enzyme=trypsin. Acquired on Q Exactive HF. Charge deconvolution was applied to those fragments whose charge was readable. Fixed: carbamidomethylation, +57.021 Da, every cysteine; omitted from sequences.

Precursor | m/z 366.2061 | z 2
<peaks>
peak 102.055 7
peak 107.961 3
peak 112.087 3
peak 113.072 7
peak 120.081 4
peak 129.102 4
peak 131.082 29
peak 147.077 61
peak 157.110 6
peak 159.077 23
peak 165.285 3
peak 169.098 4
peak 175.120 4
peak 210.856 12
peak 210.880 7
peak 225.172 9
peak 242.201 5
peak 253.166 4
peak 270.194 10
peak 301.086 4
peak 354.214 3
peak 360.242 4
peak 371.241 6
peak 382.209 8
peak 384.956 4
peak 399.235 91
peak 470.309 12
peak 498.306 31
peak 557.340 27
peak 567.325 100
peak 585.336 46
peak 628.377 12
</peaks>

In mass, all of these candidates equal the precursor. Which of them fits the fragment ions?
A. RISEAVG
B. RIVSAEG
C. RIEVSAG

The peptide is RIEVSAG (C). Counting the matched b and y ions gives 1 for A, 1 for B and 5 for C.

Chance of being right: 0.95
Explained peaks: 102.055 [Imm-E]; 112.087 [Imm-R-NH3]; 131.082 [internal-SA-CO]; 147.077 [y2]; 159.077 [internal-SA]; 242.201 [a2]; 253.166 [b2-NH3]; 270.194 [b2]; 371.241 [a3]; 382.209 [b3-NH3]; 399.235 [b3]; 470.309 [a4]; 498.306 [b4]; 557.340 [a5]; 567.325 [b5-H2O]; 585.336 [b5]